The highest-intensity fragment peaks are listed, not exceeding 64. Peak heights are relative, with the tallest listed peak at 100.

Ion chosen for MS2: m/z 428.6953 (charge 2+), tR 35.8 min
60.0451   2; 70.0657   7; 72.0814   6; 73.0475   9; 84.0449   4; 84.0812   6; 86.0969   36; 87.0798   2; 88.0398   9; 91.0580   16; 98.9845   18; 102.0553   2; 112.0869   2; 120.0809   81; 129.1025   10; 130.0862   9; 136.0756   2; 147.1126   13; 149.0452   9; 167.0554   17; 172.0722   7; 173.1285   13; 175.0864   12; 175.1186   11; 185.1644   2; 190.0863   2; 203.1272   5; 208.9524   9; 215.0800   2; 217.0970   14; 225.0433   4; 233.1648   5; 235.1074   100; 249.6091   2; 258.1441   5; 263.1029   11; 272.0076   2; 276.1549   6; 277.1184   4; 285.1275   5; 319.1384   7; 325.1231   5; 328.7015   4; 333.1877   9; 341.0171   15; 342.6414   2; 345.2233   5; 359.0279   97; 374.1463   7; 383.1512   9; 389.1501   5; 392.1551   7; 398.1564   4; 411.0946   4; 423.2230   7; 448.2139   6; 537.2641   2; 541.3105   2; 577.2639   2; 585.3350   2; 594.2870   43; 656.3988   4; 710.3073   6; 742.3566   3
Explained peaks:
84.0449  immonium E-H2O
84.0812  immonium K-NH3
88.0398  a1
102.0553  immonium E
120.0809  immonium F
129.1025  y1-H2O
130.0862  y1-NH3
147.1126  y1
235.1074  a2
258.1441  y2-H2O
263.1029  b2
276.1549  y2
319.1384  internal FGN
423.2230  y3
537.2641  y4
577.2639  y5-NH3
594.2870  y5
Leading candidate: DFGNFEK, 0.98
Chemical formula: C39H53N9O13 | Theoretical neutral mass: 855.3763 Da | Error: -0.3 ppm | Explained intensity: 43% | Bond coverage: 5 of 6 | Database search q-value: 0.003 | Source protein: rRNA biogenesis protein RRP5 (RRP5, Q05022) | Position in protein: 288-294 | Measured neutral mass: 855.376 Da

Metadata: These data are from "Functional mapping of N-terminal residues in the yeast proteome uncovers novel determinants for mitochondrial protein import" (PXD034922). The analysed material came from Saccharomyces cerevisiae. Experimental condition: strain: BY4741; material: cells; genotype: NAT3-protein A tagged; treatment: bait Nat3p (NatB); extract: IgG affinity purification of translating ribosomes (sel-TRAP). Protease: trypsin. Run on Q Exactive, fragmented with HCD.